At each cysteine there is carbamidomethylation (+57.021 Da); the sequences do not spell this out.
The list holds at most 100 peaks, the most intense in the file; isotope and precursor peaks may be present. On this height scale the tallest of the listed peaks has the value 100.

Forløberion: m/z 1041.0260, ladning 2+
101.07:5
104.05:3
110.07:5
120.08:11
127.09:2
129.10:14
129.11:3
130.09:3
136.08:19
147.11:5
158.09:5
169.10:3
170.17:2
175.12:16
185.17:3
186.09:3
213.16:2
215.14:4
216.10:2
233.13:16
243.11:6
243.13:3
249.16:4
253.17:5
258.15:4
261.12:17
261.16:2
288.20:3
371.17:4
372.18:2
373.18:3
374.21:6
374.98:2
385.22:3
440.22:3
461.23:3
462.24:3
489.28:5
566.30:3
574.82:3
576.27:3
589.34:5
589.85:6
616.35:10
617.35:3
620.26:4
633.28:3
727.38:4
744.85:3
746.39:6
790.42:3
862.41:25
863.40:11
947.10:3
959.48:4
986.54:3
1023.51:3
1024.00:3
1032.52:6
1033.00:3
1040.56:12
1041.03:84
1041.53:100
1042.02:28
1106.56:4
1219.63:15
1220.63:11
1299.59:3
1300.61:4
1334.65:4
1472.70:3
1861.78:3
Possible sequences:
* LRDAYQDLFINNEVQSR: 90%
Chemical formula: C90H141N27O30 | Matched intensity: 24% | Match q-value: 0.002 | Source protein: KapG protein (NCU06578, Q7S8N6) | Location: 297-313
Annotation:
Q immonium	101.07
F immonium	120.08
R immonium	129.11
Y immonium	136.08
y1-17	158.09
y1	175.12
b2-17	253.17
y3-17	373.18
b3	385.22
y4	489.28
b7	862.41
y8	959.48
p-17^2+	1032.52
y9	1106.56
y10	1219.63
y10 iso1	1220.63
y11	1334.65

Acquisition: The sample was prepared from Neurospora crassa. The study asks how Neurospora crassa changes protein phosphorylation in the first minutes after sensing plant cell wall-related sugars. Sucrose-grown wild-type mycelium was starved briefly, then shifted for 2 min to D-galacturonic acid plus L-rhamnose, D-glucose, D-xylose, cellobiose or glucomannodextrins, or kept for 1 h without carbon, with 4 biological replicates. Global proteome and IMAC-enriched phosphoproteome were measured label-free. Sample conditions: strain: FGSC 2489; genotype: wild type; medium: Vogel's salts, pre-grown on 2% sucrose; treatment: cellobiose; dose: 0.5%; time: 2 minute. Proteolytic enzyme: trypsin. Spectra from Q Exactive.